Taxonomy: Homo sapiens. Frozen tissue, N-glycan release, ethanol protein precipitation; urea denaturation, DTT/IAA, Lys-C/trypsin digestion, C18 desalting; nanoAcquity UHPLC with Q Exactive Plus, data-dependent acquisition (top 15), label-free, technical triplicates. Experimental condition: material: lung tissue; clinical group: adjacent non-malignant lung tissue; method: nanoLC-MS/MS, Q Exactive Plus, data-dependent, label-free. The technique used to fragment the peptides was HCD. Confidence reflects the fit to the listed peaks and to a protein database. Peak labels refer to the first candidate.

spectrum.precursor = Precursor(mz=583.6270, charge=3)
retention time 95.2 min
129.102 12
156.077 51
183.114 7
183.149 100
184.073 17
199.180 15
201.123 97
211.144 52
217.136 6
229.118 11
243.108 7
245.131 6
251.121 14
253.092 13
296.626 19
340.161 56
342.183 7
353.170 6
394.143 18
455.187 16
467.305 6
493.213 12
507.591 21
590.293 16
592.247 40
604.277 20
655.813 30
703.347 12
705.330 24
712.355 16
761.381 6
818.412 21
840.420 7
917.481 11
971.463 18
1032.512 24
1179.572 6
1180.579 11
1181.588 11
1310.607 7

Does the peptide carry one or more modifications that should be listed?
No, none.

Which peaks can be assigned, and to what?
[(156.08, "y1+"), (183.15, "internal LP-CO"), (201.12, "a2+"), (211.14, "internal LP"), (217.14, "internal IM-CO"), (229.12, "b2+"), (243.11, "y2+"), (245.13, "internal IM"), (253.09, "internal HD"), (296.63, "y5++"), (340.16, "y3+"), (342.18, "internal PIM"), (353.17, "y6++"), (394.14, "internal MFD"), (455.19, "y4+"), (493.21, "internal MFDV"), (507.59, "y13+++"), (590.29, "y10++"), (592.25, "y5+"), (604.28, "internal PIMFD"), (655.81, "y11++"), (703.35, "y12-H2O++"), (705.33, "y6+"), (712.36, "y12++"), (818.41, "y7+"), (917.48, "y8+"), (1032.51, "y9+"), (1179.57, "y10+"), (1310.61, "y11+")]

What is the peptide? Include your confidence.
DLPIMFDVLIHDPSH (confident, 99%)